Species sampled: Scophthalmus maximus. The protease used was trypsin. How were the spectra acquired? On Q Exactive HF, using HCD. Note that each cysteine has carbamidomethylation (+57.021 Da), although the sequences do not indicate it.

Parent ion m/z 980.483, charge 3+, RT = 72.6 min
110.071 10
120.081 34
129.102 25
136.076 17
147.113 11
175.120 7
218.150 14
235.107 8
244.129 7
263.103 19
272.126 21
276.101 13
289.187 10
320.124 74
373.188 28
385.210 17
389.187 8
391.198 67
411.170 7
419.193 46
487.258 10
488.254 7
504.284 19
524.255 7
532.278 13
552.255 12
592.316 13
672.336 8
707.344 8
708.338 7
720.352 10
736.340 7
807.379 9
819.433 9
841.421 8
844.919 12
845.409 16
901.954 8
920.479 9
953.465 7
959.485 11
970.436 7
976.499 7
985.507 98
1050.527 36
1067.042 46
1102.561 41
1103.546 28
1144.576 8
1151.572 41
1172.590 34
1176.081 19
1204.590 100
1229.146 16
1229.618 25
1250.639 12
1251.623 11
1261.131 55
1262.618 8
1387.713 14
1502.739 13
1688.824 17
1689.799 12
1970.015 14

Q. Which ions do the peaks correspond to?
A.
immonium H	110.071
immonium F	120.081
y(1)-H2O	129.102
immonium Y	136.076
y(1)	147.113
y(2)	218.150
a(2)	235.107
b(2)	263.103
int. DGV	272.126
int. GM(ox)A	276.101
y(3)	289.187
b(3)	320.124
int. DGVL	385.210
int. LGM(ox)A	389.187
a(4)	391.198
b(4)	419.193
a(5)	504.284
b(5)	532.278
y(6)	592.316
b(7)-CH4SO	672.336
y(7)	707.344
a(7)	708.338
b(7)	736.340
b(8)	807.379
y(16)++	844.919
b(16)++	845.409
y(9)	953.465
b(9)	970.436
y(19)-H2O++	976.499
y(19)++	985.507
y(10)	1050.527
y(20)++	1067.042
y(21)++	1102.561
y(11)	1151.572
y(23)-CH4SO++	1172.590
y(22)++	1176.081
y(23)++	1204.590
y(12)	1250.639
b(12)	1251.623
y(24)++	1261.131
y(13)	1387.713
y(14)	1502.739
y(16)	1688.824
b(16)	1689.799
y(19)	1970.015

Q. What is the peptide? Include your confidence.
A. FDGVLGM(ox)AYPAISVDHVTPVFDTAMAAK
Confidence: firm

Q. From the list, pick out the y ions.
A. y1, y2, y3, y6, y7, y9, y10, y11, y12, y13, y14, y16, y19, y20, y21, y22, y23 and y24.

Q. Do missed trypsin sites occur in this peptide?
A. None present.

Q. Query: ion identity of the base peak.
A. Assignment for m/z 1204.590: y(23)++, i.e. the last 23 residues (GMAYPAISVDHVTPVFDTAMAAK), charge 2+.

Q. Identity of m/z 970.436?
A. Assignment for m/z 970.436: b(9), i.e. the first 9 residues (FDGVLGMAY), charge 1+.